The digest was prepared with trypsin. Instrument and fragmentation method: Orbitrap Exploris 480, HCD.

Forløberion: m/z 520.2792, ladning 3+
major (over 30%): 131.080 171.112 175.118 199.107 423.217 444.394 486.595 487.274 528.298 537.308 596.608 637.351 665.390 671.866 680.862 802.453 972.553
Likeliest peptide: TPSAETGLHTLIYR, confident, 99%
Elemental formula: C69H111N19O22
Precursor error: +0.4 ppm
Matched intensity: 79%
Bonds covered: 8 of 13
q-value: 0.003
Peak assignments: 171.112 = a2; 175.118 = y1; 199.107 = b2; 486.595 = y13^3; 528.298 = y9-H2O^2; 537.308 = y9^2; 637.351 = y11^2; 665.390 = y5; 671.866 = y12-H2O^2; 680.862 = y12^2; 802.453 = y6; 972.553 = y8